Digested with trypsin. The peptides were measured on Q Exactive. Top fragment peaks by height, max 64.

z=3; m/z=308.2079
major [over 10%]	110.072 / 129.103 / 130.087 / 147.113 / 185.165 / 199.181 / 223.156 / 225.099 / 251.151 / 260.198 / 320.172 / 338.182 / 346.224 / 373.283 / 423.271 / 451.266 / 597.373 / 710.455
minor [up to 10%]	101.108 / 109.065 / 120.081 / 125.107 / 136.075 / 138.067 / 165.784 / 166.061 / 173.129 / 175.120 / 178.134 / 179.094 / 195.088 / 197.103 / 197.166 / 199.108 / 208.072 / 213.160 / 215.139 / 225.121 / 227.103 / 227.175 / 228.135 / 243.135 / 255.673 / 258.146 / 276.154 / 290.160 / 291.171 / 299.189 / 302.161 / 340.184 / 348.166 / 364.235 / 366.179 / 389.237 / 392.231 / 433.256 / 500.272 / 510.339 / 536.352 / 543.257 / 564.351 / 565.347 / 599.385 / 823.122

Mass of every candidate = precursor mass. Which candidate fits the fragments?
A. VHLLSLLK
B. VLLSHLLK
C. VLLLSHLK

B, peptide VLLSHLLK.

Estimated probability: 0.99
Labelled peaks: Imm-K (101.11) | Imm-H (110.07) | y1-H2O (129.10) | y1-NH3 (130.09) | y1 (147.11) | a2 (185.17) | b2 (213.16) | y4 2+ (255.67) | y2 (260.20) | y5 2+ (299.19) | int(LSH-H2O) (320.17) | int(LSH) (338.18) | int(HLL) (364.24) | y3 (373.28) | int(LLSH) (451.27) | y4 (510.34) | y5 (597.37) | y6 (710.46)